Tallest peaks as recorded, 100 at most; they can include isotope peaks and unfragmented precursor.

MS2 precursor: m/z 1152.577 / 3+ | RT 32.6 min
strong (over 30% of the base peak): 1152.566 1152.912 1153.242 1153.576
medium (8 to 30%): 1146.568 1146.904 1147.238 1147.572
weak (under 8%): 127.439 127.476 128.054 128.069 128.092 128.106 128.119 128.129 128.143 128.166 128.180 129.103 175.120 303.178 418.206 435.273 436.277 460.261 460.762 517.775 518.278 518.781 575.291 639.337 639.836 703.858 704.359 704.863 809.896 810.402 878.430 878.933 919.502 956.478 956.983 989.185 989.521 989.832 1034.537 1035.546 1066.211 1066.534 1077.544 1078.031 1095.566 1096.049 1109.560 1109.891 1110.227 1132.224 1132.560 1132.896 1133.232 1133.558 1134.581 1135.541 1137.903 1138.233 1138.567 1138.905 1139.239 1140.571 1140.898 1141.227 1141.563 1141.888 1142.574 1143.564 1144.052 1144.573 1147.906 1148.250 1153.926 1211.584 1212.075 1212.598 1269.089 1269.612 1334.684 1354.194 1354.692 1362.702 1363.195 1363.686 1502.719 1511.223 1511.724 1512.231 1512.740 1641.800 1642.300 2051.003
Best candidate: EMTEQLGTGLLELERHPDEKDDRVNDLFR
Est. probability: 99%
Mods: none | Share of listed intensity explained: 41% | Cleavages seen: 13 of 28 | Protein match: Chemotaxis protein CheA (cheA-3, Q72AC5) | Protein's organism: Nitratidesulfovibrio vulgaris | Neutral mass: 3454.709 Da | Order not fixed by the main ion series: M2-L6, G7-E12, L13-E14, P17-D18, R23-D26, L27-F28
Peaks accounted for:
- precursor(3+), 1152.566
- precursor-17(3+), 1146.904
- precursor-17(3+) M+1, 1147.238
- precursor-17(3+) M+2, 1147.572
- precursor-18(3+), 1146.568
- y11(2+), 703.858
- y3, 435.273
- y8(2+), 517.775
- y11(2+) M+1, 704.359
- b26(2+) M+1, 1511.724
- y7(2+), 460.261
- b26(2+), 1511.223
- precursor-17(3+) M+3, 1147.906
- y8(2+) M+1, 518.278
- b26(2+) M+2, 1512.231
- y1, 175.120
- y7(2+) M+1, 460.762
- y10(2+), 639.337
- y23-17(2+) M+1, 1354.692
- y11(2+) M+2, 704.863
- y3 M+1, 436.277
- y28(3+), 1109.560
- y14(2+), 878.430
- y28(3+) M+1, 1109.891
- y15(2+) M+1, 956.983
- b26-17(2+), 1502.719
- b26(2+) M+3, 1512.740
- y28(3+) M+2, 1110.227
- y23-17(2+), 1354.194
- b21(2+) M+1, 1212.075
- y23(2+) M+1, 1363.195
- y13(2+), 809.896
- y15(2+), 956.478
- y13(2+) M+1, 810.402
- y10(2+) M+1, 639.836
- y14(2+) M+1, 878.933
- y23(2+), 1362.702
- y9(2+), 575.291
- y8, 1034.537
- y23(2+) M+2, 1363.686
- y7, 919.502
- y17(2+), 1077.544
- b21(2+), 1211.584
- y8 M+1, 1035.546
- y8(2+) M+2, 518.781
- b22(2+), 1269.089

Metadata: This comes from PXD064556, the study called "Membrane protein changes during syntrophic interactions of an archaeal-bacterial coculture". Species in the dataset: Nitratidesulfovibrio vulgaris str. Hildenborough and Methanococcus maripaludis S2. Recorded for this sample: material: whole cells; medium: CCMA medium, anaerobic, 37 °C; time: stationary phase. The protease used was trypsin. Instrument and fragmentation method: Orbitrap Exploris 480, HCD.